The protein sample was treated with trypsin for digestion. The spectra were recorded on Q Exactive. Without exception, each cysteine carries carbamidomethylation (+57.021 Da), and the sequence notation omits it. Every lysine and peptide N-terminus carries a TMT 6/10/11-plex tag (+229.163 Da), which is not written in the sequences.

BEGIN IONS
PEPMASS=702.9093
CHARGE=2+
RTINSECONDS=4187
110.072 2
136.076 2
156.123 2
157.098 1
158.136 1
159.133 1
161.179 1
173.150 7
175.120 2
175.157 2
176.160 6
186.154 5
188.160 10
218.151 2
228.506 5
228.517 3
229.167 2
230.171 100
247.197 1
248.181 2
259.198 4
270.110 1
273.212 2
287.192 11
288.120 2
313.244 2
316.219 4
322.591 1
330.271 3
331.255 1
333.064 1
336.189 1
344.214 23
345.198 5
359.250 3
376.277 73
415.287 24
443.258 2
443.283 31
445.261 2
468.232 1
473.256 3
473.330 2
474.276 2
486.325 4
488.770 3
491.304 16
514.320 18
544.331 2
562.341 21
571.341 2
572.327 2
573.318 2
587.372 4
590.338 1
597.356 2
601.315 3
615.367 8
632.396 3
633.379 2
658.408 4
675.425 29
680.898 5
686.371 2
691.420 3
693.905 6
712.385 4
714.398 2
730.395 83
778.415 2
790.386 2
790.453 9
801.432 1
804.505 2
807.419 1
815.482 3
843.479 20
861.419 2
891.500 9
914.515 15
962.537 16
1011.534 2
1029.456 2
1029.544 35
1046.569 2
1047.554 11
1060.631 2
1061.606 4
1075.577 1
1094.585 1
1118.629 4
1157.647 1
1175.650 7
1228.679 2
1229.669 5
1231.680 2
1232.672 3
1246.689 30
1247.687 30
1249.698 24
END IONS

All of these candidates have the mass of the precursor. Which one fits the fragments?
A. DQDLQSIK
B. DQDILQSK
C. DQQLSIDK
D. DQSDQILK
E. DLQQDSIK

DQQLSIDK (C). Totals of matched b and y ions: 5 for A, 5 for B, 12 for C, 5 for D and 7 for E.

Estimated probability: 99%
Marked peaks:
* 230.171 = cleaved tag
* 345.198 = b1
* 359.250 = y1-17
* 376.277 = y1
* 445.261 = a2
* 473.256 = b2
* 474.276 = y2-17
* 491.304 = y2
* 573.318 = a3
* 601.315 = b3
* 691.420 = y4
* 693.905 = precursor-18^2
* 714.398 = b4
* 801.432 = b5
* 804.505 = y5
* 914.515 = b6
* 1011.534 = b7-18
* 1029.544 = b7
* 1060.631 = y7